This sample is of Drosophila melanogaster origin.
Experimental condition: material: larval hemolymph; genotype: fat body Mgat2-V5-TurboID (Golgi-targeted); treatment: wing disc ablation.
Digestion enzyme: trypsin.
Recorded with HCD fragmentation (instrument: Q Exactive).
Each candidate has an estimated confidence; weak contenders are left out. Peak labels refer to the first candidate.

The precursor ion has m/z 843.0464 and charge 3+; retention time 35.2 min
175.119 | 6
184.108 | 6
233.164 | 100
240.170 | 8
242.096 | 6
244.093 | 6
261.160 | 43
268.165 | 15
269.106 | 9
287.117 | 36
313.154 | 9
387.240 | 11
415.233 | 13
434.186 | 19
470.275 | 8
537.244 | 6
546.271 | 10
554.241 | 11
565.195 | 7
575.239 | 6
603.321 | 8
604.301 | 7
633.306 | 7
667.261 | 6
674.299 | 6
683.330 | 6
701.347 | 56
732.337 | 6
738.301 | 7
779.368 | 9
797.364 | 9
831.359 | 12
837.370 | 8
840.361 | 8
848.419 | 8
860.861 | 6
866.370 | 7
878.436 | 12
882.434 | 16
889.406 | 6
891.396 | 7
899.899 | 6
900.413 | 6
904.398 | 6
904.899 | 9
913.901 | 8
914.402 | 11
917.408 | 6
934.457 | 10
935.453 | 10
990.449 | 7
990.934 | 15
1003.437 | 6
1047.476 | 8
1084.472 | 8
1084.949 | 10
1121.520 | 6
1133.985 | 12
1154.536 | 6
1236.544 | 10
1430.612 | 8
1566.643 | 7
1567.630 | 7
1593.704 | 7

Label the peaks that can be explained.
y2 at 287.117; y3 at 434.186; y5 at 604.301; y6 at 701.347; y7 at 848.419; y8 at 935.453; y11 at 1236.544; y13 at 1430.612; y14 at 1593.704; y19^2 at 1084.472; y20^2 at 1133.985; b2 at 261.160; b5 at 603.321; b8 at 934.457; b10 at 1154.536; b13^2 at 732.337; b15^2 at 840.361; b16^2 at 913.901; b18^2 at 990.934; b19^2 at 1047.476; y2-H2O at 269.106; b7-H2O at 779.368; b15-H2O^2 at 831.359; b16-H2O^2 at 904.899; a2 at 233.164; prec-NH3^3 at 837.370; NE internal at 244.093; PGL internal at 268.165; FPGL internal at 415.233; b16^2 M+1 at 914.402

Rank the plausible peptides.
1. FIVNEGHHYGHGDESFPGLFMH 99%

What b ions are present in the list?
b2, b5, b8, b10, b13, b15, b16, b18 and b19.

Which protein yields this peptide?
Larval serum protein 2 (Lsp2, Q24388), residues 378 to 399.